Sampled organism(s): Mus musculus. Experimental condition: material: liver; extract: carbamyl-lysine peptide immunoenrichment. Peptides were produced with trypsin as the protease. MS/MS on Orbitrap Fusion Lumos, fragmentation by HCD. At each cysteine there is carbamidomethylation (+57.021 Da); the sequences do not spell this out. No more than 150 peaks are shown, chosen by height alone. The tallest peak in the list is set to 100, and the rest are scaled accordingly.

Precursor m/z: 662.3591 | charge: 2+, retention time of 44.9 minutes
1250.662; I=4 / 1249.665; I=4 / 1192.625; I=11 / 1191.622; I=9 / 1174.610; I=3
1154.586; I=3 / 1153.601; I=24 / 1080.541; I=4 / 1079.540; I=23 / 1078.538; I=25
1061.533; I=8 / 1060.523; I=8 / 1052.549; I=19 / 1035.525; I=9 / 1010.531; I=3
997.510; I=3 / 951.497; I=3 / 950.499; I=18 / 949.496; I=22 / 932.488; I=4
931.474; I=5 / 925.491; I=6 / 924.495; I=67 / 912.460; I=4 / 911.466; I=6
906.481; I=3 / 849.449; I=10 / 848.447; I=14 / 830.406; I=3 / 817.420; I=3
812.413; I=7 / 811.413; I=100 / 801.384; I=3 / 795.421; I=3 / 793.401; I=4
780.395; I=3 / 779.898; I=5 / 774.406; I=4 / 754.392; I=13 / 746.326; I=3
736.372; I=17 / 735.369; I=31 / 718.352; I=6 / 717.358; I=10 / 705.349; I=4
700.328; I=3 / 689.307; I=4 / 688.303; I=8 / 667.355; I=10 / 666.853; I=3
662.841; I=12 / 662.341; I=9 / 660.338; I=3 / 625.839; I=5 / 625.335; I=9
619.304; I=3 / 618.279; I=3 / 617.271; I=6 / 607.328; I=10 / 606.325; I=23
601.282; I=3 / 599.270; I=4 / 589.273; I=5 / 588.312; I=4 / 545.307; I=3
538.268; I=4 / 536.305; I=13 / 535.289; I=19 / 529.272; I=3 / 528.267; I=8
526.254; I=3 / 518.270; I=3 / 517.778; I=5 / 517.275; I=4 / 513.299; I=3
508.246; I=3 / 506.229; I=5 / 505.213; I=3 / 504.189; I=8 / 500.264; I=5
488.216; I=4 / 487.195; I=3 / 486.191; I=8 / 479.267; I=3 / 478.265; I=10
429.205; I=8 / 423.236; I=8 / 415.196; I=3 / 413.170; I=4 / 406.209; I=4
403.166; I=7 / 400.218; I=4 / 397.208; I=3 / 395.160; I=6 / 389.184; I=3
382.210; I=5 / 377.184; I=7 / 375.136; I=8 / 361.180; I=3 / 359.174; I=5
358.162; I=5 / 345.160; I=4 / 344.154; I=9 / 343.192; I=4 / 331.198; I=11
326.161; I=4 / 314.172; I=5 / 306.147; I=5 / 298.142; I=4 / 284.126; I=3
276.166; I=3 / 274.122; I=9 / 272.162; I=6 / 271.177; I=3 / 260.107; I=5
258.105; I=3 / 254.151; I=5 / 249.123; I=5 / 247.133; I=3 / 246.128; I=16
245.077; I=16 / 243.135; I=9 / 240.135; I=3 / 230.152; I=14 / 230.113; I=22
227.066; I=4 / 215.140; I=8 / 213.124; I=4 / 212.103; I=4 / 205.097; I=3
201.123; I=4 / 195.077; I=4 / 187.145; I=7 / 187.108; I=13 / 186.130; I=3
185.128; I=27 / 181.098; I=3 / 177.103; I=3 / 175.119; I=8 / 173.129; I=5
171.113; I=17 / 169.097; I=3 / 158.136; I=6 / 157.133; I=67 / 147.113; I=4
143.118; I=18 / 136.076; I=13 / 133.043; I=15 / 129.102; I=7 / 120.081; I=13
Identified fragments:
- y1, 175.119
- y2, 276.166
- y3, 423.236
- y5, 667.355
- y6, 754.392
- y7, 811.413
- y7²⁺, 406.209
- y8, 924.495
- y9, 1052.549
- y10, 1153.601
- b2, 171.113
- b3, 272.162
- b4, 400.218
- b5, 513.299
- y7-H2O, 793.401
- y7-H2O²⁺, 397.208
- y8-H2O, 906.481
- y9-NH3, 1035.525
- y9-H2O²⁺, 517.778
- y9-NH3²⁺, 518.270
- b3-H2O, 254.151
- b4-H2O, 382.210
- a2, 143.118
- internal LGSM, 389.184
- Imm-F, 120.081
- y7 iso1, 812.413
- y8 iso1, 925.491
Interpretation: AVTQLGSMLFTR
Est. probability: 99%
Other candidates: nothing close
Elemental formula: C58H98N16O17S
Error: +1.5 ppm
Intensity explained: 28%
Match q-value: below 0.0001
Order taken from the database: A1-V2, M8-L9